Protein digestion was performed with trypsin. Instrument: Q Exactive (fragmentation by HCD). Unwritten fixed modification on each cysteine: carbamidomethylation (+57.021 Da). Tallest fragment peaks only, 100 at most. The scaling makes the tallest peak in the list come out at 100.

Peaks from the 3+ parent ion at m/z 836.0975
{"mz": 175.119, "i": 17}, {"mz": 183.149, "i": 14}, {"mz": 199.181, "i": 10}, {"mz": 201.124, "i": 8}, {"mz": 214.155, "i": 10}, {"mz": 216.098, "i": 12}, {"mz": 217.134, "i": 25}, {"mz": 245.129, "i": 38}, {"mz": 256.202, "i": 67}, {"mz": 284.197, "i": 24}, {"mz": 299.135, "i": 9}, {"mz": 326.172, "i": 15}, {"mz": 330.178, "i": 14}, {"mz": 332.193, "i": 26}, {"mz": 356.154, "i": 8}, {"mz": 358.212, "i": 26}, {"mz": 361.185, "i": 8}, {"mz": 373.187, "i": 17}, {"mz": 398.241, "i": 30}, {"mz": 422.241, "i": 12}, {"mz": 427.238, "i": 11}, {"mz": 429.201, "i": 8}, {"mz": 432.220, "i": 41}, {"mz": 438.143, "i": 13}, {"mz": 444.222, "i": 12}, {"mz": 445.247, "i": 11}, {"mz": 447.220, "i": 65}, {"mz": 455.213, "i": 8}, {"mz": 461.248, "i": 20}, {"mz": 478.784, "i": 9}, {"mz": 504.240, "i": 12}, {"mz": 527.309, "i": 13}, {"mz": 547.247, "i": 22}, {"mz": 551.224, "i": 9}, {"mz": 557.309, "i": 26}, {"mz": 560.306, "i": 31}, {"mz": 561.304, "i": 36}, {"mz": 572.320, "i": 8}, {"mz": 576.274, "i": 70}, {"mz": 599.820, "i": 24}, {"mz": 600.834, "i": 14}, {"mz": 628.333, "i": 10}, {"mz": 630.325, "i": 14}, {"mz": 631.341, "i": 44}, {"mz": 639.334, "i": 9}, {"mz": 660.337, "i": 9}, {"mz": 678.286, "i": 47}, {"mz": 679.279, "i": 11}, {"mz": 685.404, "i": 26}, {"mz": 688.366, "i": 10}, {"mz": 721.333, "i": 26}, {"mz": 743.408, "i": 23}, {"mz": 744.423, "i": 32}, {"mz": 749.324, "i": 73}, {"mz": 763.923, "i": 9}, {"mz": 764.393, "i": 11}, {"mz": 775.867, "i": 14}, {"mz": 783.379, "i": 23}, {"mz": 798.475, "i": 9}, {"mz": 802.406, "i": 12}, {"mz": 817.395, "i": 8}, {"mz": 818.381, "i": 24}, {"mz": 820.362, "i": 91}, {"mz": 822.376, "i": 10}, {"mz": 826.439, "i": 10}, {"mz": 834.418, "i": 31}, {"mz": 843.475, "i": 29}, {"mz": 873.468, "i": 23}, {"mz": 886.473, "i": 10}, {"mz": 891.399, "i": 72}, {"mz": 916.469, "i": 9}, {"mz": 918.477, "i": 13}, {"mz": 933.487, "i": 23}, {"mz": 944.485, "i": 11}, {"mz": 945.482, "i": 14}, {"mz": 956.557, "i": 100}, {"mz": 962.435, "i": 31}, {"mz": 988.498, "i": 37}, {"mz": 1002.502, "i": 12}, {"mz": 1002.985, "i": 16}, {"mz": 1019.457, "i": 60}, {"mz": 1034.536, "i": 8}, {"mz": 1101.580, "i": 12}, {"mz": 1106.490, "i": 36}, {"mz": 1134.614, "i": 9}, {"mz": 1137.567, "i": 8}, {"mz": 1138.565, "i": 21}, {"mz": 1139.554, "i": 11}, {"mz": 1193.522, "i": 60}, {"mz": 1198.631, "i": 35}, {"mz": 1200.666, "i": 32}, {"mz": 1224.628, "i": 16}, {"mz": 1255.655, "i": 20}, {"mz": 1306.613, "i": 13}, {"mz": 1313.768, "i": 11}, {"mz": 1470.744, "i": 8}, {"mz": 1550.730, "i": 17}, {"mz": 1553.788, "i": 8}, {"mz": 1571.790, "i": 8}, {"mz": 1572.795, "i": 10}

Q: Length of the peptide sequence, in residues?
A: Number of residues: 25.

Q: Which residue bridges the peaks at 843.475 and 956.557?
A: Peak-to-peak difference 113.082; matches leucine or isoleucine (L/I), residue mass 113.084.

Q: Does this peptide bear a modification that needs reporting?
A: No, none to report.

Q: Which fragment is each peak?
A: 175.119 = y1+ +R | 361.185 = y3+ +GE | 432.220 = y4+ +A | 547.247 = y5+ +D | 678.286 = y6+ +M | 749.324 = y7+ +A | 820.362 = y8+ +A | 891.399 = y9+ +A | 962.435 = y10+ +A | 1019.457 = y11+ +G | 1106.490 = y12+ +S | 1193.522 = y13+ +S | 1306.613 = y14+ +L | 1550.730 = y16+ +PF | 775.867 = y16++ | 843.475 = b8+ | 422.241 = b8++ | 956.557 = b9+ +L | 478.784 = b9++ | 527.309 = b10++ +P | 1313.768 = b12+ +FL | 744.423 = b14++ +SS | 826.439 = b8-NH3+ | 763.923 = b15-H2O++ | 216.098 = internal SGA | 358.212 = internal LPF | 373.187 = internal PFQ | 444.222 = internal PFQA | 445.247 = internal PFLS | 557.309 = internal PFQAL

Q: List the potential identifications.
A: {"SALKPFQALPFLSSGAAAAMDAGER": 0.99}

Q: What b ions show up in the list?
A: b8, b9, b10, b12 and b14.

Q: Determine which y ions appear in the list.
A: y1, y3, y4, y5, y6, y7, y8, y9, y10, y11, y12, y13, y14 and y16.

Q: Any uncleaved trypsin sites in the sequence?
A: None.

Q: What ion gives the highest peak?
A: m/z 956.557 is assigned as b9+, that is, the first 9 residues (SALKPFQAL), charge 1+.